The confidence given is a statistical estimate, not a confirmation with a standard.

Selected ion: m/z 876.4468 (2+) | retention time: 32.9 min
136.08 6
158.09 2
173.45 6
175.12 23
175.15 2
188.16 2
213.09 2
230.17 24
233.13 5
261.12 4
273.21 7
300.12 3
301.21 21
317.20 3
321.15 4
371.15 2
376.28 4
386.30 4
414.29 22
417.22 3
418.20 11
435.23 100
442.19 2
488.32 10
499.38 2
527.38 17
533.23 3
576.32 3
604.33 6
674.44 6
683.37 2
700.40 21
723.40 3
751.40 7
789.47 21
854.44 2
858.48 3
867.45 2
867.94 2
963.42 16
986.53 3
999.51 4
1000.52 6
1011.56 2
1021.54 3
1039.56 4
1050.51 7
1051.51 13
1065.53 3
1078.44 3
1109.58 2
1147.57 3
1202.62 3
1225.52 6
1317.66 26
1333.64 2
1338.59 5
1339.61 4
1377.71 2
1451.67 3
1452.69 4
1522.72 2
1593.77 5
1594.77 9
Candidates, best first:
* (+229.16)-ALIFDSYYDPYR - 99%
Modifications: a TMT 6/10/11-plex tag on the N-terminus; Elemental formula: C81[13C]4H119N16[15N]O23; Calculated mass: 1750.8769 Da; Cleavages seen: 9 of 11; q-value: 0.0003; Taxon: Arabidopsis thaliana; Neutral mass: 1750.879 Da
Matched peaks:
136.08 → imm(Y)
158.09 → y1-NH3
175.12 → y1
213.09 → internal DP
230.17 → tag ion
233.13 → internal PY-CO
261.12 → internal PY
273.21 → a1
301.21 → b1
321.15 → y2-NH3
386.30 → a2
414.29 → b2
417.22 → y3-H2O
435.23 → y3
499.38 → a3
527.38 → b3
533.23 → y4-NH3
674.44 → b4
789.47 → b5
963.42 → y7
1039.56 → b7
1078.44 → y8
1202.62 → b8
1225.52 → y9
1317.66 → b9
1338.59 → y10
1451.67 → y11

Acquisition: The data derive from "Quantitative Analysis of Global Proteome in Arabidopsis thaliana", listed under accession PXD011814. The sample was taken from Arabidopsis thaliana. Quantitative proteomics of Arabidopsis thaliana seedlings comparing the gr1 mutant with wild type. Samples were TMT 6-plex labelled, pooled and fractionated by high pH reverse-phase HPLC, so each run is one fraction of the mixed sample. Peptides were generated by digestion with trypsin. Instrument used: Q Exactive. Fragmentation used: HCD.